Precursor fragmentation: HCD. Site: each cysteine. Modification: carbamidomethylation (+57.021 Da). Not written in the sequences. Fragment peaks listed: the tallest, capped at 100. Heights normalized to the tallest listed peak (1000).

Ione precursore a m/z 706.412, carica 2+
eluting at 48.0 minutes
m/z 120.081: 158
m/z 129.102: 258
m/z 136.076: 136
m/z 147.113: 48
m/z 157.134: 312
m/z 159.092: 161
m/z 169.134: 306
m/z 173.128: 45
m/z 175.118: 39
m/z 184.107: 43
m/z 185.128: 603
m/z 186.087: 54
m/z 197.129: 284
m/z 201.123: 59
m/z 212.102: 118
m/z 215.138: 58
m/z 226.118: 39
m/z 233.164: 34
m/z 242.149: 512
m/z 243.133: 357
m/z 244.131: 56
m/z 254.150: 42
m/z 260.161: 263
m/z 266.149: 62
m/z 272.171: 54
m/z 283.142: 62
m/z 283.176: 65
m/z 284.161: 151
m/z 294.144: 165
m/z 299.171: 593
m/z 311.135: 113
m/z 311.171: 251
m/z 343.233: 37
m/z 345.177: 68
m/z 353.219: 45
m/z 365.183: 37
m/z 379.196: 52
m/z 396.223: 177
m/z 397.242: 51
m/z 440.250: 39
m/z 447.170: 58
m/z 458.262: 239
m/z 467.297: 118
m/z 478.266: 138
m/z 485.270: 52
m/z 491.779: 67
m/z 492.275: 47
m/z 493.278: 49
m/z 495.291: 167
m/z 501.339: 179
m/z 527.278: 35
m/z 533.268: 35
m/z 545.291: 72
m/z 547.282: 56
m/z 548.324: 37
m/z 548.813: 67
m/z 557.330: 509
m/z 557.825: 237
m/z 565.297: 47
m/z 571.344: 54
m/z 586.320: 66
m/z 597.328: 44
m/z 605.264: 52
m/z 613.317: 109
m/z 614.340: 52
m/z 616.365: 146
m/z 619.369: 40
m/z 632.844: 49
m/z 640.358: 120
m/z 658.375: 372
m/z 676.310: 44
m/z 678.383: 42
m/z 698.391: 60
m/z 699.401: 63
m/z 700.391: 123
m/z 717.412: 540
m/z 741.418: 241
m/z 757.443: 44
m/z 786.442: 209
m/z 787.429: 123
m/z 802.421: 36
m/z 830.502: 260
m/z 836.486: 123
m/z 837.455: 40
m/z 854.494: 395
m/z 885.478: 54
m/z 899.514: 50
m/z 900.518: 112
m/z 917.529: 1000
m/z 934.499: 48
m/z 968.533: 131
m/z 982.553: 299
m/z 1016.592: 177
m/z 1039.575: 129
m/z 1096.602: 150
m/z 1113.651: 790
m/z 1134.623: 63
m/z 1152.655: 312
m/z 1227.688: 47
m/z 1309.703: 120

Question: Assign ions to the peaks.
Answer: 157.134 a(2), 169.134 int(PV-CO), 173.128 int(SL-CO), 184.107 int(NP-CO), 185.128 b(2), 186.087 int(AN), 197.129 int(PV), 201.123 int(SL), 212.102 int(NP), 215.138 int(LT), 242.149 y(2)-H2O, 243.133 y(2)-NH3, 244.131 int(DK), 260.161 y(2), 266.149 int(PVS-H2O), 283.142 int(ANP), 284.161 int(PVS), 299.171 b(3), 311.171 int(NPV), 345.177 int(TDK), 379.196 b(4)-NH3, 396.223 b(4), 397.242 int(PVSL), 458.262 int(LTDK), 467.297 a(5), 478.266 b(5)-NH3, 485.270 int(DKIQ), 495.291 b(5), 501.339 y(4), 548.324 y(10)-H2O++, 548.813 y(10)-NH3++, 557.330 y(10)++, 565.297 b(6)-NH3, 613.317 int(PVSLTD), 616.365 y(5), 678.383 b(7)-NH3, 699.401 y(6)-H2O, 700.391 y(6)-NH3, 717.412 y(6), 830.502 y(7), 899.514 y(8)-H2O, 917.529 y(8), 1016.592 y(9), 1039.575 b(10), 1113.651 y(10), 1152.655 b(11), 1227.688 y(11)

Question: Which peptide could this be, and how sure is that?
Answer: LANPVSLTDKIQL - 99%

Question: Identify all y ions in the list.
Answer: y2, y4, y5, y6, y7, y8, y9, y10 and y11.

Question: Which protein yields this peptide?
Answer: Chymotrypsin-like elastase family member 2A (CELA2A, P08217), residues 127 to 139 (not unique: other genes encoding it, 1).